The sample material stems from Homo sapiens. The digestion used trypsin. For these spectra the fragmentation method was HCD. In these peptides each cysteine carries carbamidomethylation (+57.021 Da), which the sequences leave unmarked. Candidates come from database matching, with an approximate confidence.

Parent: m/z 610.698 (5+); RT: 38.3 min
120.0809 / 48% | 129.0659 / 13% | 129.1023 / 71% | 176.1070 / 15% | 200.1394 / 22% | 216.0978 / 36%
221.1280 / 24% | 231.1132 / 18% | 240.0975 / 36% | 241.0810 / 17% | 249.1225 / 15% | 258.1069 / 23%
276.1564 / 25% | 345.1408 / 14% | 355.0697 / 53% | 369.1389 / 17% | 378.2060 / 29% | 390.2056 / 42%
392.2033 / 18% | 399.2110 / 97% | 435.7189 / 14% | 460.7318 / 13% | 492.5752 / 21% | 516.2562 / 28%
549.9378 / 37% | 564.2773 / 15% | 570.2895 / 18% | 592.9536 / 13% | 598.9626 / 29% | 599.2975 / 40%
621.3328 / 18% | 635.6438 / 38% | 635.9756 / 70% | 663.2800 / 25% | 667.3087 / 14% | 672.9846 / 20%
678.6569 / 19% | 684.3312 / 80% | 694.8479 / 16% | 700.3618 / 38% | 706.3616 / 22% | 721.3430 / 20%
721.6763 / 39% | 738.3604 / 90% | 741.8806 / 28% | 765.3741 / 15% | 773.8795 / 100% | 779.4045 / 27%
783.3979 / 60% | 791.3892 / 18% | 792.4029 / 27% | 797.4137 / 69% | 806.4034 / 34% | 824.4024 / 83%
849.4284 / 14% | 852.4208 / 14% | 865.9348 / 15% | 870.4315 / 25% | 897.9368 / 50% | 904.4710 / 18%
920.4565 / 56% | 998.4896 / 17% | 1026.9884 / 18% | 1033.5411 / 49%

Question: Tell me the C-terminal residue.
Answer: Lysine, i.e. K.

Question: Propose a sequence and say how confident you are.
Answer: {"AKGPSENVSQEQFTASM[+15.9949]SHLLKGNSEEK": "99%"}

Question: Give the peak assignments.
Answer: {"276.1564": "y2", "791.3892": "y7", "904.4710": "y8", "621.3328": "y11++", "694.8479": "y12++", "738.3604": "y13++", "492.5752": "y13+++", "773.8795": "y14++", "516.2562": "y14+++", "824.4024": "y15++", "549.9378": "y15+++", "897.9368": "y16++", "598.9626": "y16+++", "200.1394": "b2", "221.1280": "b5++", "570.2895": "b6", "684.3312": "b7", "783.3979": "b8", "392.2033": "b8++", "870.4315": "b9", "435.7189": "b9++", "998.4896": "b10", "129.1023": "y1-H2O", "706.3616": "y13-CH4SO++", "741.8806": "y14-CH4SO++", "792.4029": "y15-CH4SO++", "865.9348": "y16-CH4SO++", "120.0809": "b3-H2O++", "667.3087": "b7-NH3", "852.4208": "b9-H2O", "216.0978": "int. SQ", "231.1132": "int. FT-H2O", "240.0975": "int. QE-H2O", "249.1225": "int. FT", "258.1069": "int. QE", "345.1408": "int. SQE", "599.2975": "y16+++ iso1"}